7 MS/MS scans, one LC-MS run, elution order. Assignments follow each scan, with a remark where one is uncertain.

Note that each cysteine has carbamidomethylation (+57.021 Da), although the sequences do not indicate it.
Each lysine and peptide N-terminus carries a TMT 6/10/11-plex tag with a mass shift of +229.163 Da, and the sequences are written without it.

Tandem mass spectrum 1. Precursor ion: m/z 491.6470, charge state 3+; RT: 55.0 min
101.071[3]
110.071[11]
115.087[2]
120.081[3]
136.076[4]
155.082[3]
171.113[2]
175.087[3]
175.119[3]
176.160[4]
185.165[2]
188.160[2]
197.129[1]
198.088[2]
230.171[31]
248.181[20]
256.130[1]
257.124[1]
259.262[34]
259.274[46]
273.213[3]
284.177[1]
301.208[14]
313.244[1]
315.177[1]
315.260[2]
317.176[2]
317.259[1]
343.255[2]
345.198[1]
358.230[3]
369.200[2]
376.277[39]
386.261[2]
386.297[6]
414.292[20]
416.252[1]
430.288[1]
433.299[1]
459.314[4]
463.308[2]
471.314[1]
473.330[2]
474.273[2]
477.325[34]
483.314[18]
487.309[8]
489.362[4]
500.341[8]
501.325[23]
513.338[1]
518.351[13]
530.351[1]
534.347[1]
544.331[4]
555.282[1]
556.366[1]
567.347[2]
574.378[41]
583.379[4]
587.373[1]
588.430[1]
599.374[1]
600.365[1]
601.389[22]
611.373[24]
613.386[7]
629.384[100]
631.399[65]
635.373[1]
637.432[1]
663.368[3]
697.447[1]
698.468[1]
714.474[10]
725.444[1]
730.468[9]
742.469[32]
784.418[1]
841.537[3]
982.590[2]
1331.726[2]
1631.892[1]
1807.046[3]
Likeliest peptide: AISQIVGPTK with an M+1 precursor - very high, 99%
Matched intensity: 69% | Order not shown by the fragments: none
Fragment annotation: 101.071 Q immonium | 155.082 int GP | 230.171 tag ion | 256.130 int GPT | 273.213 a1+ | 301.208 b1+ | 376.277 y1+ | 386.297 a2+ | 414.292 b2+ | 459.314 y2-H2O+ | 473.330 a3+ | 477.325 y2+ | 483.314 b3-H2O+ | 501.325 b3+ | 556.366 y3-H2O+ | 574.378 y3+ | 601.389 a4+ | 611.373 b4-H2O+ | 613.386 y4-H2O+ | 629.384 b4+ | 631.399 y4+ | 714.474 a5+ | 725.444 b5-NH3+ | 730.468 y5+ | 742.469 b5+ | 841.537 b6+

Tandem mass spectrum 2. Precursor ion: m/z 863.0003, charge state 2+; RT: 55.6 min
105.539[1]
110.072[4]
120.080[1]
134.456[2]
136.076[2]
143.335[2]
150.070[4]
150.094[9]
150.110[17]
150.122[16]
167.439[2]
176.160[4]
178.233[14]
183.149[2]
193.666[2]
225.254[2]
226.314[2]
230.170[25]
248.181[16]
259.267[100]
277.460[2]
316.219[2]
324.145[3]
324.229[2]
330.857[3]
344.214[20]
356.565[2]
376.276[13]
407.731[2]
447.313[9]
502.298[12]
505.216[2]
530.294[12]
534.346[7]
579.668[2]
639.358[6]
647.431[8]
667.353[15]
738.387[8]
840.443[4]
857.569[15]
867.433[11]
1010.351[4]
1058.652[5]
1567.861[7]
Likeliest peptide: NWHAEPILSAK with an M+1 precursor - very high, 99%
Matched intensity: 41% | Order not shown by the fragments: P6-I7
Fragment annotation: 110.072 H immonium | 230.170 tag ion | 316.219 a1+ | 324.229 int PIL | 344.214 b1+ | 376.276 y1+ | 447.313 y2+ | 502.298 a2+ | 530.294 b2+ | 534.346 y3+ | 647.431 y4+ | 667.353 b3+ | 738.387 b4+ | 857.569 y6+ | 867.433 b5+

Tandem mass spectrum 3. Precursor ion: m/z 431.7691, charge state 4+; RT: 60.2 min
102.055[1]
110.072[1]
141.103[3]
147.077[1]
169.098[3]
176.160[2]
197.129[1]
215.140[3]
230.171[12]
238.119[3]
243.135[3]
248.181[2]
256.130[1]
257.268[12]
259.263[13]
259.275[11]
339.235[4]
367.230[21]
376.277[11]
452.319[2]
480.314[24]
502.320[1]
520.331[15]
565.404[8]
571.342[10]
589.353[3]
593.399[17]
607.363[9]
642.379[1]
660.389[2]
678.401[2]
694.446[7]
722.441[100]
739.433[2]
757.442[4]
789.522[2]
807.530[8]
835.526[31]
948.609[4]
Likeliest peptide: HIIEILPASSGK with an M+1 precursor - very high, 99%
Matched intensity: 84% | Order not shown by the fragments: S10-G11
Fragment annotation: 102.055 E immonium | 110.072 H immonium | 141.103 int PA-CO | 169.098 int PA | 215.140 int IE-CO | 230.171 tag ion | 238.119 int PAS-H2O | 243.135 int IE | 256.130 int PAS | 339.235 a1+ | 367.230 b1+ | 376.277 y1+ | 452.319 a2+ | 480.314 b2+ | 502.320 y3-H2O+ | 520.331 y3+ | 565.404 a3+ | 589.353 y4-H2O+ | 593.399 b3+ | 607.363 y4+ | 660.389 y5-H2O+ | 678.401 y5+ | 694.446 a4+ | 722.441 b4+ | 757.442 y6-H2O+ | 807.530 a5+ | 835.526 b5+ | 948.609 b6+

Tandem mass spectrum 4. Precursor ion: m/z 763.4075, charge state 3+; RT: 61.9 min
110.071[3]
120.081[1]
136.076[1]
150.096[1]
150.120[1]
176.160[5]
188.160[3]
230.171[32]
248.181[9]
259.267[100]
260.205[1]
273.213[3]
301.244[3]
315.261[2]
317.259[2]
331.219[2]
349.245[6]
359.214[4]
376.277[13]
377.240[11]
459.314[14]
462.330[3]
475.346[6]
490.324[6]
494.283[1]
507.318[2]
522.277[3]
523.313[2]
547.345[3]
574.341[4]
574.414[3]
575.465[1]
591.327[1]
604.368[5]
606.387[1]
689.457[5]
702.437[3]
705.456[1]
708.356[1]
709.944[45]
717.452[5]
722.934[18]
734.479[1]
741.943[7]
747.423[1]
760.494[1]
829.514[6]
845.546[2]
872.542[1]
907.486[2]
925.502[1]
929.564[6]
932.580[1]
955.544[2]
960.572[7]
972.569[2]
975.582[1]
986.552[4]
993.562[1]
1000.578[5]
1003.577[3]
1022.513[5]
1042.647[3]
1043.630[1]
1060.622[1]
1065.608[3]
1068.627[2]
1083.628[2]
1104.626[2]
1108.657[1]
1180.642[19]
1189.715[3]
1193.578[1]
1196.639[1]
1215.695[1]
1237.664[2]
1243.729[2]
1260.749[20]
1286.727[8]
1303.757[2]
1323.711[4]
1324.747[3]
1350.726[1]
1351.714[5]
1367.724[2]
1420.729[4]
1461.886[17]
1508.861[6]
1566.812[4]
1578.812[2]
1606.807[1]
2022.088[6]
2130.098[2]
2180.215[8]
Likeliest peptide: SAM[Oxidation]SGDGQVTFGQAVVMK with an M+1 precursor - low, 50%
Fragment annotation: 120.081 F immonium | 230.171 tag ion | 376.277 y1+ | 507.318 y2+ | 606.387 y3+ | 705.456 y4+ | 747.423 y12++

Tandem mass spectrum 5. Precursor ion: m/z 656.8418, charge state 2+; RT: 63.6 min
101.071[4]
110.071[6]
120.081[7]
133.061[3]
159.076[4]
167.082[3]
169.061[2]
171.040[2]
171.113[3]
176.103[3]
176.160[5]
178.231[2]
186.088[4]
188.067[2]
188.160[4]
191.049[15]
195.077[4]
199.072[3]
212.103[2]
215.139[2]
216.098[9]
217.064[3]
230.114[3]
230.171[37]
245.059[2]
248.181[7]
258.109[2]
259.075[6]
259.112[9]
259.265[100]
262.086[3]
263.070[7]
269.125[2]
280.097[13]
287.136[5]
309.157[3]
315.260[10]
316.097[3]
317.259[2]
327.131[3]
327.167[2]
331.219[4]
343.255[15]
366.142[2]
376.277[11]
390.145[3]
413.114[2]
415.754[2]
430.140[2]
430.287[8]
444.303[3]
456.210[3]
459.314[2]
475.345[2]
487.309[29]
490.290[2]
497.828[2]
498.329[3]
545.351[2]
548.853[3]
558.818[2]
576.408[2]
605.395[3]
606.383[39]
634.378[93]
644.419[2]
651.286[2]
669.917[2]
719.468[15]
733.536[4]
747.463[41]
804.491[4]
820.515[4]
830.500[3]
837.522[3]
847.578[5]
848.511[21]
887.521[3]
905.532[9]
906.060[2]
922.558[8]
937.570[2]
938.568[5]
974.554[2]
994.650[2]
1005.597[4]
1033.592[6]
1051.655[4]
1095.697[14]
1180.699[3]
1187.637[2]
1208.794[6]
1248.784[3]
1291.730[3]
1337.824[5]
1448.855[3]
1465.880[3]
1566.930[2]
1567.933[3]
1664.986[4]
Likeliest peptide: ISGFITGQM[Oxidation]N - very high, 99%
Mass error: -0.4 ppm | Matched intensity: 53% | Cleavage: one end was not made by the enzyme | Order not shown by the fragments: none
Fragment annotation: 101.071 Q immonium | 120.081 F immonium | 133.061 y1+ | 216.098 y2-CH4SO+ | 230.171 tag ion | 262.086 y2-H2O+ | 263.070 y2-NH3+ | 269.125 int TGQ-H2O | 280.097 y2+ | 287.136 int TGQ | 315.260 a1+ | 343.255 b1+ | 390.145 y3-H2O+ | 430.287 b2+ | 459.314 a3+ | 487.309 b3+ | 606.383 a4+ | 634.378 b4+ | 719.468 a5+ | 747.463 b5+ | 820.515 a6+ | 830.500 b6-H2O+ | 848.511 b6+ | 887.521 b7-H2O+ | 905.532 b7+ | 1005.597 a8+ | 1033.592 b8+

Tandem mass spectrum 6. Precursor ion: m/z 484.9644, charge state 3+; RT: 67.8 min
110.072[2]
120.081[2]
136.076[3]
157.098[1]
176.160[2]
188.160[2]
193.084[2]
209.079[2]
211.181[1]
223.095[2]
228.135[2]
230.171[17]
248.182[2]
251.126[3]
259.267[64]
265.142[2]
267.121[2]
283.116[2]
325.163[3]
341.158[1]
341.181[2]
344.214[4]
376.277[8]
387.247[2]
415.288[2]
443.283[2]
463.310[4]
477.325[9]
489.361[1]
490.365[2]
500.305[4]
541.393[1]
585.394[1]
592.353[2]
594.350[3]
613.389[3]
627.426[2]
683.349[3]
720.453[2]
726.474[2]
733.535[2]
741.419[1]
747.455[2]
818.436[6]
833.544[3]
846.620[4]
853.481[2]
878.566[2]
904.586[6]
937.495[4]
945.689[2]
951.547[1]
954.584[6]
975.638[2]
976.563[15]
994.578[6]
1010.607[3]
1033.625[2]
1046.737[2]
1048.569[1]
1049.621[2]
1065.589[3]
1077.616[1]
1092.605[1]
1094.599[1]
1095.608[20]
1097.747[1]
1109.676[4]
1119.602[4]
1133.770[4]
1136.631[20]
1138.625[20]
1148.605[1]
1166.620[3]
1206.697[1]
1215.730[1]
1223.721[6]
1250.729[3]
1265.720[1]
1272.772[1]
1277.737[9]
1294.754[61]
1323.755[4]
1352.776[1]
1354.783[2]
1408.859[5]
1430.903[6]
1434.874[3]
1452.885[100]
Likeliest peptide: NVGILLDTK + a sodium ion in place of a proton (+21.982 Da) (site open) - low, 40%
Fragment annotation: 230.171 tag ion | 344.214 b1+ | 376.277 y1+ | 415.288 a2+ | 443.283 b2+ | 477.325 y2+ | 500.305 b3+ | 585.394 a4+ | 613.389 b4+ | 726.474 b5+ | 976.563 b7+ | 1010.607 y7+ | 1049.621 a8+ | 1077.616 b8+ | 1109.676 y8+ | 1452.885 precursor+

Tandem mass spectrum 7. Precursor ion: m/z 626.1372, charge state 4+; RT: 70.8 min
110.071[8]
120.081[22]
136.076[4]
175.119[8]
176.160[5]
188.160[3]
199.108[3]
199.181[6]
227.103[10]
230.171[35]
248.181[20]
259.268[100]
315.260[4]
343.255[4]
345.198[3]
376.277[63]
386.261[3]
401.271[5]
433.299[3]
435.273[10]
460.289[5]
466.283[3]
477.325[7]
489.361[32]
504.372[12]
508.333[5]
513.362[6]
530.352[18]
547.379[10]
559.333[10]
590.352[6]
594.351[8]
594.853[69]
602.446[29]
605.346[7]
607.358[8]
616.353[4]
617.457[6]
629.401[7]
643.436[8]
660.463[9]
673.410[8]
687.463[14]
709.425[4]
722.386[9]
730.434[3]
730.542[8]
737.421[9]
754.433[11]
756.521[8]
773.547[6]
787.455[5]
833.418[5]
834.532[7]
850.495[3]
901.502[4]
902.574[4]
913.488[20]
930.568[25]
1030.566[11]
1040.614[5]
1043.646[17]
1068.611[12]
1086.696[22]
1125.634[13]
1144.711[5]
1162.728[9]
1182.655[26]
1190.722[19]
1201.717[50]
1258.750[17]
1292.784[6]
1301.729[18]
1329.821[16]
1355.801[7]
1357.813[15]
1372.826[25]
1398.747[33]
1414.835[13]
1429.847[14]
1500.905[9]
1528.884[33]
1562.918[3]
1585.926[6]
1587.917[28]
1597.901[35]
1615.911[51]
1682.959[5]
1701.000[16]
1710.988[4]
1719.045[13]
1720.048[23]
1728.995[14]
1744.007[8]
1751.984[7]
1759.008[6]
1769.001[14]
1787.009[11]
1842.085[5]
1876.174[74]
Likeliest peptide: AIKLSDDRTLN[Deamidated]VNILK - low, 60% or AIKLSDDRTLNVN[Deamidated]ILK - very low, 35%
Fragment annotation under the best match: 230.171 tag ion | 376.277 y1+ | 477.325 b5-H2O++ | 489.361 y2+ | 602.446 y3+ | 709.425 b15+++ | 930.568 y6+ | 1043.646 y7+ | 1086.696 b6+ | 1144.711 y8+ | 1201.717 b7+ | 1329.821 a8+ | 1357.813 b8+ | 1769.001 b12-NH3+

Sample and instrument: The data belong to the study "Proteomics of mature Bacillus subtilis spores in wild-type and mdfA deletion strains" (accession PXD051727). This one is from Bacillus subtilis PY79. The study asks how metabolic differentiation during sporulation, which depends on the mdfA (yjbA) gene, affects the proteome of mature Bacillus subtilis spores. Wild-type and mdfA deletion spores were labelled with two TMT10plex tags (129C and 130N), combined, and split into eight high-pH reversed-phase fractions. The proteins underwent trypsin digestion. Instrument = Orbitrap Fusion.